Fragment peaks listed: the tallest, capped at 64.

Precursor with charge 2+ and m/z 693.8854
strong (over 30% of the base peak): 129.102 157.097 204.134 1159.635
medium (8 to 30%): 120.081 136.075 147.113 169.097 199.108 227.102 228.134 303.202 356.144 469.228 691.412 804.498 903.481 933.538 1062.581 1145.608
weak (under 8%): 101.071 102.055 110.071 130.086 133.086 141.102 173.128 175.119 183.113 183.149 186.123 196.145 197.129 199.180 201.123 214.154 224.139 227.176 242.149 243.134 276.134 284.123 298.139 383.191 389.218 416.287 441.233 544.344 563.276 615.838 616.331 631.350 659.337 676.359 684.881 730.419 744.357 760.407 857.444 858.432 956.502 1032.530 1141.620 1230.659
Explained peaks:
y1: 147.113
y2: 204.134
y3: 303.202
y4: 416.287
y5: 544.344
y6: 691.412
y7: 804.498
y8: 933.538
y9: 1062.581
y10: 1159.635
y11: 1230.659
y11²⁺: 615.838
b2: 157.097
b3: 228.134
y1-NH3: 130.086
y2-H2O: 186.123
y10-H2O: 1141.620
a2: 129.102
prec-H2O²⁺: 684.881
AP-CO internal: 141.102
AP internal: 169.097
PE-CO internal: 199.108
QL-CO internal: 214.154
PE internal: 227.102
QL internal: 242.149
EI internal: 243.134
FQ internal: 276.134
APE internal: 298.139
PEE internal: 356.144
IFQ internal: 389.218
PEEI internal: 469.228
PEEIFQ internal: 744.357
imm(Q): 101.071
imm(E): 102.055
imm(F): 120.081
Likeliest peptide: GVAPEEIFQLVGK, 0.99
PTMs: none | Chemical formula: C64H103N15O19 | Precursor error: +0.6 ppm | Matched intensity: 76% | Taxon: Danio rerio | Observed mass: 1385.756 Da | Order taken from the database: G1-V2

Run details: Taxonomy: Danio rerio. Sample details: material: larval heads. Enzyme used for proteolysis: trypsin. The peptides were measured on Q Exactive. Peaks come from MaxQuant's processed lists, in which most multiply charged fragments are given as 1+.